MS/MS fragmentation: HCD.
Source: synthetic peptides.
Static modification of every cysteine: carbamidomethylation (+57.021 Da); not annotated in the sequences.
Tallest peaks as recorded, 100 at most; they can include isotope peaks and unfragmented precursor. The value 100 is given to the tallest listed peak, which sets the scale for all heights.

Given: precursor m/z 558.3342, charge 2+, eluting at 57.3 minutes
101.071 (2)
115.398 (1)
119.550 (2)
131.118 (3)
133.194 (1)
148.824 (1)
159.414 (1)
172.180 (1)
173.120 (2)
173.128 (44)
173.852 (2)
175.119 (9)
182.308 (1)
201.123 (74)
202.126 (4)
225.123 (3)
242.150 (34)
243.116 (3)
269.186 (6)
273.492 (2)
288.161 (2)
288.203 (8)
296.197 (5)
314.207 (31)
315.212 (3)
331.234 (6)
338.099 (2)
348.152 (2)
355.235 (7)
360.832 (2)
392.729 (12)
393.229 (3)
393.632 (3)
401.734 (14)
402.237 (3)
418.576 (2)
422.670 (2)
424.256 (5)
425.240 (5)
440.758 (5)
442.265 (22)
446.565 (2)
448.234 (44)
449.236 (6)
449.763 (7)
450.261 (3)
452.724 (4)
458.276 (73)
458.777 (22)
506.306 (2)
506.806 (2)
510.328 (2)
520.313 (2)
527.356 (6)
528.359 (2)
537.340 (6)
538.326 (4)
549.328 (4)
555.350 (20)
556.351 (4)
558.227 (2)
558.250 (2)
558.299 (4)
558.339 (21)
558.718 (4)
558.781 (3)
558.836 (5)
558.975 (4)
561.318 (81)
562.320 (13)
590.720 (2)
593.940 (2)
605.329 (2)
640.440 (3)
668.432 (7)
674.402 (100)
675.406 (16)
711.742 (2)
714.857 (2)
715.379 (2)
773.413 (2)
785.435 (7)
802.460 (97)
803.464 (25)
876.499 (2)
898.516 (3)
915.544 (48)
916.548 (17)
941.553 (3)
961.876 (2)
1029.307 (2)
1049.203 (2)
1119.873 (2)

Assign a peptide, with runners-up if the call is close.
{"SLLQLLCLR": 0.99}

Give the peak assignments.
y5 674.402 | y6 802.460 | y4 561.318 | b2 201.123 | y7^2 458.276 | y7 915.544 | y3 448.234 | a2 173.128 | int. LQ 242.150 | b3 314.207 | y6 13C 803.464 | b4 442.265 | y7^2 13C 458.777 | b5 555.350 | y7 13C 916.548 | y5 13C 675.406 | y6^2 401.734 | y4 13C 562.320 | y1 175.119 | y2 288.203 | y7-NH3^2 449.763 | b6 668.432 | int. LLQ 355.235 | y6-NH3 785.435 | b5-H2O 537.340 | a5 527.356 | y3 13C 449.236 | b3-H2O 296.197 | b4-NH3 425.240 | b4-H2O 424.256 | b5-NH3 538.326 | b5 13C 556.351 | b2 13C 202.126 | precursor-H2O^2 549.328 | y6^2 13C 402.237 | y7-NH3 898.516 | a6 640.440 | y7-NH3^2 13C 450.261 | b8 941.553 | b3 13C 315.212 | immonium Q 101.071 | y8-NH3^2 506.306 | a5 13C 528.359 | y8-NH3^2 13C 506.806